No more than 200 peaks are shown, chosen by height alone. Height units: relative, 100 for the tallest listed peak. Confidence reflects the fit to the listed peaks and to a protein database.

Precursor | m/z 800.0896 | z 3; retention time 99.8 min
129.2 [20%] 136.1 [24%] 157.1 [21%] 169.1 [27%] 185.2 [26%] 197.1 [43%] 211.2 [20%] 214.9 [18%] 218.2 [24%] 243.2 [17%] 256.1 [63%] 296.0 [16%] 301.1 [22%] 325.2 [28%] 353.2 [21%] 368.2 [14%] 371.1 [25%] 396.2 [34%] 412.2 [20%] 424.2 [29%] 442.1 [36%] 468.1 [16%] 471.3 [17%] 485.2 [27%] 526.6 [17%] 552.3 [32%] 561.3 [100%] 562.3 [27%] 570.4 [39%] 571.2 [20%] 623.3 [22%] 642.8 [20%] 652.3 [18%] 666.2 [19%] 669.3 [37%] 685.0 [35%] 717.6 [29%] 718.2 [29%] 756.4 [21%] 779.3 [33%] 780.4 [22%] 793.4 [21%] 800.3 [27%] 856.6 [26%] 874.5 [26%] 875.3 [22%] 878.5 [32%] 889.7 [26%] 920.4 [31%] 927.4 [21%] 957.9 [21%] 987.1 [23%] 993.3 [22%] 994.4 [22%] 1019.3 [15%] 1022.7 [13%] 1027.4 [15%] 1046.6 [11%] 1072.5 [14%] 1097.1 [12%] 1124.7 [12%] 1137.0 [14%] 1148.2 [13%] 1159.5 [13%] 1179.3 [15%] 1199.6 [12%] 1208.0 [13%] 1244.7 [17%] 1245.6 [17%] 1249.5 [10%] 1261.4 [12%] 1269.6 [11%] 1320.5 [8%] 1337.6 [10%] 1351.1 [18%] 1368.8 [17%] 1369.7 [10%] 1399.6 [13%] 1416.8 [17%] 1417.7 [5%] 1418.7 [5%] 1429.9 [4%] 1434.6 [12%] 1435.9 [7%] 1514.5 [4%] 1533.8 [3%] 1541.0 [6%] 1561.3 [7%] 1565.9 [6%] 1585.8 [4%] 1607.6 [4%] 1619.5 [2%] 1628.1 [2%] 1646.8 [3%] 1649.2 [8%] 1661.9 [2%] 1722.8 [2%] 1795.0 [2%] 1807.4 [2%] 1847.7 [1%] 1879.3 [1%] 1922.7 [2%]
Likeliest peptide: AIAVSAGVPVVPGTDAPISC[+31.9898]LTEAK (85%)
Mass error: +0.4 ppm; Matched intensity: 33%; Bonds covered: 12 of 24; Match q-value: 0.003; Source protein: Pyruvate carboxylase (pc.L, A0A974D4L2); Position in protein: 157-181; Taxon: Xenopus laevis; Precursor neutral mass: 2397.247 Da; Stretches of unproven order: A1-I2, A6-G7, V8-V10, G13-T14, D15-A16, P17-C20, L21-E23, A24-K25
Ion assignments: a2 at 157.1; b2 at 185.2; y2 at 218.2; b3 at 256.1; b5-H2O at 424.2; b5 at 442.1; a6 at 485.2; b7-H2O at 552.3; y5 at 561.3; y5 M+1 at 562.3; b7 at 570.4; b8 or y13++ at 669.3; y14++ at 718.2; y17-H2O++ at 856.6; y9 at 993.3; y21++ at 1022.7; y22++ at 1072.5; y11 at 1179.3; y13-NH3 at 1320.5; y13 at 1337.6; y14 at 1434.6; y15 at 1533.8

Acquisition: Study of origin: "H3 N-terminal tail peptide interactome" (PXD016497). Taxonomy: Xenopus laevis. Conditions of this sample: material: egg extract; extract: biotinylated H3.3 N-terminal tail peptide pull-down, streptavidin beads. The peptides result from digestion with trypsin. Fragmentation: HCD; instrument: Orbitrap Fusion. Fragment tolerance: 0.5 m/z.